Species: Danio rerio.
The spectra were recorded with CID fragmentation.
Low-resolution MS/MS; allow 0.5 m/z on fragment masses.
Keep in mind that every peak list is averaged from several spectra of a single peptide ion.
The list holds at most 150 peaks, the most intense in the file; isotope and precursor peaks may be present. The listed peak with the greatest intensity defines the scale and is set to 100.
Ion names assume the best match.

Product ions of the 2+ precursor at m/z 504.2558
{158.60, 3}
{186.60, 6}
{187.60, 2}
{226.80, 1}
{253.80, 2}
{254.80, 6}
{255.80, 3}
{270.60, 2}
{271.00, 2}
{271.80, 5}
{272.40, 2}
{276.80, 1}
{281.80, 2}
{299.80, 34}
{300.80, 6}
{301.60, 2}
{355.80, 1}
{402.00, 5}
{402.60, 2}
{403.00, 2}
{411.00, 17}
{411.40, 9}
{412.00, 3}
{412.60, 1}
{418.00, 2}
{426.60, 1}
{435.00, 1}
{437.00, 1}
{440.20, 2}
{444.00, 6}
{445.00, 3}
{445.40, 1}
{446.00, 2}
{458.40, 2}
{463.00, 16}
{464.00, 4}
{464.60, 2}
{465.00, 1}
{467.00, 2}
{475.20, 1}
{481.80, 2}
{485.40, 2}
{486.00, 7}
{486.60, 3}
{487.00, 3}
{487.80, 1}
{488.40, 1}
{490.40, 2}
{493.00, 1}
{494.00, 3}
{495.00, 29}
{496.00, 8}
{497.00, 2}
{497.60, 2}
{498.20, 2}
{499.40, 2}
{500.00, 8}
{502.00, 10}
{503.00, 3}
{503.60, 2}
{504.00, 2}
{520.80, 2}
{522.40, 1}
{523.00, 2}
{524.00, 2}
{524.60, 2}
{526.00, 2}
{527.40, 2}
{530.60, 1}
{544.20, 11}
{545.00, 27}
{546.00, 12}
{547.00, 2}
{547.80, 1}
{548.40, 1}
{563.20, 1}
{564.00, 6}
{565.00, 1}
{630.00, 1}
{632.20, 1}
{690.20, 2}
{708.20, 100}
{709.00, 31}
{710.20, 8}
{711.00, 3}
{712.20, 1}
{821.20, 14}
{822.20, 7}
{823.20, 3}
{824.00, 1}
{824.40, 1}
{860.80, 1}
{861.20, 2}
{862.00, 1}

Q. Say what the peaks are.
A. a3 at 271.80; b3 at 299.80; y7(2+) at 411.00; y4 at 444.00; b4 at 463.00; b4 isotope at 464.00; prec-18(2+) at 495.00; y5 at 545.00; b5 at 564.00; b5 isotope at 565.00; y6-18 at 690.20; y6 at 708.20; y7 at 821.20; y7 isotope at 822.20

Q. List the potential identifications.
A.
  DAIYTPAEK 0.98

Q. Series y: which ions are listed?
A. y4, y5, y6 and y7.

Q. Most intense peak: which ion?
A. The m/z 708.20 peak is y6, meaning the last 6 residues (YTPAEK), charge 1+.

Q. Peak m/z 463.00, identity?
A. m/z 463.00 represents b4, namely the first 4 residues (DAIY), charge 1+.

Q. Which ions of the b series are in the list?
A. b3, b4 and b5.